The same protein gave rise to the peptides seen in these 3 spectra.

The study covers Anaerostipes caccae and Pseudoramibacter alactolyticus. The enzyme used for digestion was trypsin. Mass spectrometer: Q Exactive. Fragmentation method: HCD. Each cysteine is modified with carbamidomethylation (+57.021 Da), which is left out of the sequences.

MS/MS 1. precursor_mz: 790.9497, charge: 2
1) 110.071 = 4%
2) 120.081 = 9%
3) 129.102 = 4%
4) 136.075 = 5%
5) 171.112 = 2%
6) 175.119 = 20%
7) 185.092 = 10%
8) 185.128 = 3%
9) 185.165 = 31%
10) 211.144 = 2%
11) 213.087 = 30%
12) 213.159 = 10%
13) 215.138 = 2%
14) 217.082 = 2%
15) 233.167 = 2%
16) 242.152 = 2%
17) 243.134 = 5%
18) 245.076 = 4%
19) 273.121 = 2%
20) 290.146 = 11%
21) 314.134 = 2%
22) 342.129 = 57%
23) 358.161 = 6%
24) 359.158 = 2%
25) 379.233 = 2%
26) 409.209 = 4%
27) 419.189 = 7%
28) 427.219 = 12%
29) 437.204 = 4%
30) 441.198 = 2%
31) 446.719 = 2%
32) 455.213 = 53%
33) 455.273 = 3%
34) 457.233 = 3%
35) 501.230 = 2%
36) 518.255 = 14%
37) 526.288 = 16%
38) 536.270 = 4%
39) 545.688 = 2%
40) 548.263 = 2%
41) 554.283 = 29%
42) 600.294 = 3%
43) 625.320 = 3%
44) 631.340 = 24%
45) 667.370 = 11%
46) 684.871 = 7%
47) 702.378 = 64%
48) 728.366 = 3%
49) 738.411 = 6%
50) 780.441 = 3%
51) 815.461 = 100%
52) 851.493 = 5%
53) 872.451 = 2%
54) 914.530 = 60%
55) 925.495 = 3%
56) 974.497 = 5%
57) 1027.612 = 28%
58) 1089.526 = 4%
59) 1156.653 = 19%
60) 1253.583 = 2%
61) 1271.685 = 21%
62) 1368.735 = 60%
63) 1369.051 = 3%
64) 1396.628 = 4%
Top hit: LVPDELVIALVEDR (99%)
Annotated peaks:
y1 175.119
int PD-28 185.092
int IA 185.128
a2 185.165
int PD 213.087
b2 213.159
int EL-28 215.138
int DE-28 217.082
int EL 243.134
int DE 245.076
y2-17 273.121
y2 290.146
int PDE 342.129
int DEL 358.161
y3 419.189
int VPDE 441.198
int PDEL 455.213
y4-17 501.230
y4 518.255
a5 526.288
b5-18 536.270
b5 554.283
y5 631.340
b6 667.370
y12^2 684.871
y6 702.378
y7 815.461
y8 914.530
y9 1027.612
y10 1156.653
y11 1271.685
y12 1368.735

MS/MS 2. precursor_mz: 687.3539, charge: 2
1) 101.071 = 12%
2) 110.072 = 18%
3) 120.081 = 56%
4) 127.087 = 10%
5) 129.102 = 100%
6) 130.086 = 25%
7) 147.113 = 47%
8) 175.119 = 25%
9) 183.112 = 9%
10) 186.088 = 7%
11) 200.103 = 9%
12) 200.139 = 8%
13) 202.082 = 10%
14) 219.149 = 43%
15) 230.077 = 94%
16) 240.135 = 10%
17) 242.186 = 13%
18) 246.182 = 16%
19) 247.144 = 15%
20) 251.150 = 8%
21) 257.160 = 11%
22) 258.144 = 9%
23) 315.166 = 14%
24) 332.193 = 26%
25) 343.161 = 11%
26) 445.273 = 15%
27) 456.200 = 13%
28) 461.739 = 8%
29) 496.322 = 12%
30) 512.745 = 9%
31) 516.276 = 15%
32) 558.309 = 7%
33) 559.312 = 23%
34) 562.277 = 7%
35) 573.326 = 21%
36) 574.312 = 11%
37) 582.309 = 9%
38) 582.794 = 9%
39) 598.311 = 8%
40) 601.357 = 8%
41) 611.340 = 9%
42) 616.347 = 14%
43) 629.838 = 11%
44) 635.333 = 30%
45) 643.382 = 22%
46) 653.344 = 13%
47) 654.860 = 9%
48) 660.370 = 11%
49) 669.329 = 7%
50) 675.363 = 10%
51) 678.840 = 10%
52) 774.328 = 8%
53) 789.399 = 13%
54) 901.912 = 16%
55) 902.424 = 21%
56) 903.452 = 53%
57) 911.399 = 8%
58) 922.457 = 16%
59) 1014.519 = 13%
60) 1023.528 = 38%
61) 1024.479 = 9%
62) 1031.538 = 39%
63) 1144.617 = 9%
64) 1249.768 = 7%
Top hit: DNIKNNTELGQK (99%)
Annotated peaks:
Q immonium 101.071
y1-18 129.102
y1-17 130.086
y1 147.113
a2 202.082
b2 230.077
y2-18 257.160
y2-17 258.144
a3 315.166
y3 332.193
b3 343.161
y4 445.273
b9-18^2 512.745
y9^2 516.276
y5 574.312
y11^2 629.838
y6 675.363
p-17^2 678.840
y7 789.399
y8 903.452
y9-17 1014.519
y9 1031.538
y10 1144.617

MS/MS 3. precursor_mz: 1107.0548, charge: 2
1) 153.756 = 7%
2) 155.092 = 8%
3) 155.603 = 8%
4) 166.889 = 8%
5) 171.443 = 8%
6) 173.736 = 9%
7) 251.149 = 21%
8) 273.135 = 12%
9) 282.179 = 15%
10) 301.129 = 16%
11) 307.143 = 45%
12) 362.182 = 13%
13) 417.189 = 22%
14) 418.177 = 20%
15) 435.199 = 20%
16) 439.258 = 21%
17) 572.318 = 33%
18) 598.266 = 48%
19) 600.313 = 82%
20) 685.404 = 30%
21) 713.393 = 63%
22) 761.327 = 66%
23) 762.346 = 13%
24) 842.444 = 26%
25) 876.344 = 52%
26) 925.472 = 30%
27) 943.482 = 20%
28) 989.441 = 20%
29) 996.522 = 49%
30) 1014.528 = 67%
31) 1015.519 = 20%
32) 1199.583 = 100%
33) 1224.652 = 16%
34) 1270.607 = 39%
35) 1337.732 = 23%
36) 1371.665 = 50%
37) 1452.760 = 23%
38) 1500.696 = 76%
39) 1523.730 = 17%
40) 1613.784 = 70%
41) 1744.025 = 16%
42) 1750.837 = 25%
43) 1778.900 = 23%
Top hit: LSVYHLETAPLIDYYQCK (99%)
Annotated peaks:
int HL 251.149
int YH-28 273.135
b3-18 282.179
int YH 301.129
y2 307.143
y3-18 417.189
y3-17 418.177
y3 435.199
a5 572.318
y4 598.266
b5 600.313
a6 685.404
b6 713.393
y5 761.327
b7 842.444
y6 876.344
b8-18 925.472
b8 943.482
y7 989.441
b9-18 996.522
b9 1014.528
y9 1199.583
b11 1224.652
y10 1270.607
b12 1337.732
y11 1371.665
b13 1452.760
y12 1500.696
y13 1613.784
y14 1750.837
b15 1778.900

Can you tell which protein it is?
Adenylate kinase (adk, E6MHK5, Pseudoramibacter alactolyticus).

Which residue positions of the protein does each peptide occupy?
DNIKNNTELGQK (45-56), LVPDELVIALVEDR (66-79), LSVYHLETAPLIDYYQCK (180-197).

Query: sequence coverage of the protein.
44 of 224 residues covered (20%).